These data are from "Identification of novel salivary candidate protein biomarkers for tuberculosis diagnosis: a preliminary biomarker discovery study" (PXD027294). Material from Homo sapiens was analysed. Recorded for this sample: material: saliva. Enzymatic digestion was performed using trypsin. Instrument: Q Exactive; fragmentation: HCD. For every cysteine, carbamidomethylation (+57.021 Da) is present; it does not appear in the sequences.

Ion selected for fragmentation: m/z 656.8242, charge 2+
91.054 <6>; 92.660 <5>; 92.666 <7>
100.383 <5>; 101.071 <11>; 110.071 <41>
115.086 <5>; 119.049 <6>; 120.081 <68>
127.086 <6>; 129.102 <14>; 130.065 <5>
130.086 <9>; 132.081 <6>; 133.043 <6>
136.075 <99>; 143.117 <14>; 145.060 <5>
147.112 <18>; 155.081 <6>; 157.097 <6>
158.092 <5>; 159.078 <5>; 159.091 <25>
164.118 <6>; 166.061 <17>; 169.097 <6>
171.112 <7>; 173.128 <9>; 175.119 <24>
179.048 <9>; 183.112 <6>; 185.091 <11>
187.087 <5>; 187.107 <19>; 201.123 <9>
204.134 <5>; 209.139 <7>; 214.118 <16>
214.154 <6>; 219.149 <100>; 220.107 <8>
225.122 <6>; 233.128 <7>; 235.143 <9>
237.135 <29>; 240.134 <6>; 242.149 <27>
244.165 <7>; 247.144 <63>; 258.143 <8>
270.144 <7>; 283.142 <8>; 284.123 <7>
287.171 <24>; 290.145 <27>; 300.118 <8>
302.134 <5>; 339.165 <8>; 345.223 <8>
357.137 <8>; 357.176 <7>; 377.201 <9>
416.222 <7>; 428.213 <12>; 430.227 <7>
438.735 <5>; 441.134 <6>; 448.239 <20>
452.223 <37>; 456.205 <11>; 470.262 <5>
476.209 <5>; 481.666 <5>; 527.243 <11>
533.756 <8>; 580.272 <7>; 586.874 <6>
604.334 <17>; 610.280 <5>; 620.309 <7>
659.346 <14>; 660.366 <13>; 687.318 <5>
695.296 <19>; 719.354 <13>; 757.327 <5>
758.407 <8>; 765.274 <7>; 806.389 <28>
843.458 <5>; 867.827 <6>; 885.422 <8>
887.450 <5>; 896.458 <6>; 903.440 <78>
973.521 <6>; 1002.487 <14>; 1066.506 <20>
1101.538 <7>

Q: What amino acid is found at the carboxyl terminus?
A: K, lysine.

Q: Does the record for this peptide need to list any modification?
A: Negative.

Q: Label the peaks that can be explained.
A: 147.112 (y1 +K) | 377.201 (y3 +TE) | 448.239 (y4 +A) | 604.334 (y6 +GV) | 719.354 (y7 +D) | 806.389 (y8 +S) | 903.440 (y9 +P) | 452.223 (y9^2+) | 1066.506 (y10 +Y) | 533.756 (y10^2+) | 247.144 (b2 +VF) | 129.102 (y1-H2O) | 130.086 (y1-NH3) | 258.143 (y2-H2O) | 430.227 (y4-H2O) | 885.422 (y9-H2O) | 219.149 (a2) | 143.117 (int(VA-CO)) | 157.097 (int(GV)) | 171.112 (int(VA)) | 185.091 (int(PS)) | 284.123 (int(ATE-H2O)) | 300.118 (int(PSD)) | 302.134 (int(ATE)) | 357.137 (int(PSDG)) | 456.205 (int(PSDGV)) | 527.243 (int(PSDGVA)) | 120.081 (imm F) | 136.075 (imm Y)

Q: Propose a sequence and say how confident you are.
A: VFYPSDGVATEK
Chance of being right: 0.99

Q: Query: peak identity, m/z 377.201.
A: m/z 377.201 is labelled y3, which refers to the last 3 residues (TEK), charge 1+.

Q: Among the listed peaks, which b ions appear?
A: b2.